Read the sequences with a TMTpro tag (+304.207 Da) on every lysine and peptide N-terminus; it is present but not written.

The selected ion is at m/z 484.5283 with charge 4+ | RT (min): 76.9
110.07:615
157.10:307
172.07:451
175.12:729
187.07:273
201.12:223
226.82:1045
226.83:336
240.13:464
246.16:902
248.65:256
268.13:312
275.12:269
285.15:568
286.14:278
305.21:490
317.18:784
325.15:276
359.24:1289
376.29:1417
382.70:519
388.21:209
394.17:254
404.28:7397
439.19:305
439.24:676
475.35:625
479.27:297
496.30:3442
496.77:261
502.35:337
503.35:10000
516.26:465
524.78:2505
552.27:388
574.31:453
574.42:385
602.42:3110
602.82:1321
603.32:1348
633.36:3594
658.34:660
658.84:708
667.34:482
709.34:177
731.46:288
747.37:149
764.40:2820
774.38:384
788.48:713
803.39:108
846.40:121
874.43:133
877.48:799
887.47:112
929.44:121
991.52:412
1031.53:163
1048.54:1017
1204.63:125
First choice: VVVEGVGNLMHHIAR [near certain]
PTMs: only the fixed ones
Ions assigned:
- 175.12: y1
- 246.16: y2
- 359.24: y3
- 496.30: y4
- 248.65: y4^2
- 633.36: y5
- 317.18: y5^2
- 764.40: y6
- 382.70: y6^2
- 877.48: y7
- 439.24: y7^2
- 991.52: y8
- 1048.54: y9
- 524.78: y9^2
- 574.31: y10^2
- 1204.63: y11
- 602.82: y11^2
- 667.34: y12^2
- 404.28: b1
- 503.35: b2
- 602.42: b3
- 731.46: b4
- 788.48: b5
- 479.27: y4-17
- 747.37: y6-17
- 1031.53: y9-17
- 516.26: y9-17^2
- 658.34: y12-18^2
- 376.29: a1
- 475.35: a2
- 574.42: a3
- 157.10: int GV
- 172.07: int GN
- 187.07: int EG
- 268.13: int VEG-18
- 275.12: int HH
- 285.15: int GNL
- 286.14: int VEG
- 388.21: int HHI
- 110.07: imm H
- 305.21: cleaved tag
- 603.32: y11^2+i
- 658.84: y12-18^2+i

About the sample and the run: Enzyme: trypsin. Note that the instrument was Orbitrap Fusion Lumos.